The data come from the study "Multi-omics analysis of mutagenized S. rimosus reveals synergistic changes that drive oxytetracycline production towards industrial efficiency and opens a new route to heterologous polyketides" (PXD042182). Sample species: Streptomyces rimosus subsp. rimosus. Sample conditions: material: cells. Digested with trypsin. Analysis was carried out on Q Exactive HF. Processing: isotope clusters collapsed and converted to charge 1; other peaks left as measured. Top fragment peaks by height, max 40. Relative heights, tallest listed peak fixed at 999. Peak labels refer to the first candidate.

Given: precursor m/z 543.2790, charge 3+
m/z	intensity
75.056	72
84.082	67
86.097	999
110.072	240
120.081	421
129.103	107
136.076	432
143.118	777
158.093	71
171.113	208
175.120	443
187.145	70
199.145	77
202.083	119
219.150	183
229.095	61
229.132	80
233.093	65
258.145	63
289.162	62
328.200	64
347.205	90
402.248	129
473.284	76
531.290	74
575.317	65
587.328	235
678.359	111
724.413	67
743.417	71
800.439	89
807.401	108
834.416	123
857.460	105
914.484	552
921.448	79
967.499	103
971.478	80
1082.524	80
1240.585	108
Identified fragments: immonium L/I (86.097), immonium H (110.072), y1-NH3 (158.093), y1 (175.120), y2-NH3 (229.132), b3 (258.145), y3 (347.205), y5 (575.317), y7 (834.416), y8 (971.478), y11-NH3 (1240.585)
Peptide: SGILQTGHC[Carbamidomethyl]VIDTAR
Est. probability: 90%
Modified residues: carbamidomethylation on C9
Chemical formula: C67H114N22O23S
Calculated monoisotopic mass: 1626.8148 Da
Mass error: +0.2 ppm
Explained intensity: 34%
Bond coverage: 6 of 14
Source protein: Nucleoside triphosphate pyrophosphatase (maf, A0ABY3Z020)
Precursor neutral mass: 1626.815 Da
Residues the ladder does not order: S1-I3, L4-G7, C9-V10, I11-D12, T13-A14